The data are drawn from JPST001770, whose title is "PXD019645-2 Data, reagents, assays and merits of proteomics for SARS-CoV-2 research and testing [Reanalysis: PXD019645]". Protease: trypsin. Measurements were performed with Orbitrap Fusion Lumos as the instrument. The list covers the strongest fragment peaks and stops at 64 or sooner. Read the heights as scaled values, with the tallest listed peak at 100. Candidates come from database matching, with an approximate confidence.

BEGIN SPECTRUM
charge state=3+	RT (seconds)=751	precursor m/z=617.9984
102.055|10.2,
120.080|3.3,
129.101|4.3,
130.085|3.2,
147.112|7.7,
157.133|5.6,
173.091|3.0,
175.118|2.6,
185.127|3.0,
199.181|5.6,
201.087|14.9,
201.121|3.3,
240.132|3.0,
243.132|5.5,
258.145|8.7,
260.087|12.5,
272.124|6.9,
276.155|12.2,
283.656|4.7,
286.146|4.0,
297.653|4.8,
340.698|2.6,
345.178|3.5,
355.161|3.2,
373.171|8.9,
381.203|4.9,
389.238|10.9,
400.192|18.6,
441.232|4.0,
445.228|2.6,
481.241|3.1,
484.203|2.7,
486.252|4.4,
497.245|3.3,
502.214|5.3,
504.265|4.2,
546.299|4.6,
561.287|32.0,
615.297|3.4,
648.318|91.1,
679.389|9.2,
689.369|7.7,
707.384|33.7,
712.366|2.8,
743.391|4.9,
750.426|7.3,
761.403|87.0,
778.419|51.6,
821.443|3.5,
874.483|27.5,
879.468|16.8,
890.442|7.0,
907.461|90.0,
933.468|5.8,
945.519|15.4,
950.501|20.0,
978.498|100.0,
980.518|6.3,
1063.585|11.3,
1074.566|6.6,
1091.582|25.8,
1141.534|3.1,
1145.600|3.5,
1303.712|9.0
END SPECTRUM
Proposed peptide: ERNPPLAEALLSGDLEK, 0.99
PTMs: none | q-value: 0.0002 | Neutral mass: 1850.973 Da | Residues whose order the peaks leave open: E1-N3
Explained peaks: [(102.055, "a1"), (129.101, "y1-H2O"), (130.085, "y1-NH3"), (147.112, "y1"), (157.133, "int LA-CO"), (173.091, "int AE-CO"), (185.127, "int LA"), (201.087, "int AE"), (201.121, "int LS"), (243.132, "int LE"), (258.145, "y2-H2O"), (260.087, "int SGD"), (272.124, "int AEA"), (276.155, "y2"), (297.653, "b5²⁺"), (373.171, "int LSGD"), (381.203, "y7²⁺"), (389.238, "y3"), (400.192, "b3"), (445.228, "b8-H2O²⁺"), (481.241, "b9-NH3²⁺"), (486.252, "y4-H2O"), (497.245, "b4"), (504.265, "y4"), (546.299, "b10²⁺"), (561.287, "y5"), (648.318, "y6"), (679.389, "a6"), (689.369, "b6-H2O"), (707.384, "b6"), (743.391, "y7-H2O"), (750.426, "a7"), (761.403, "y7"), (778.419, "b7"), (874.483, "y8"), (879.468, "a8"), (890.442, "b8-NH3"), (907.461, "b8"), (945.519, "y9"), (950.501, "a9"), (978.498, "b9"), (1063.585, "a10"), (1074.566, "y10"), (1091.582, "b10"), (1145.600, "y11")]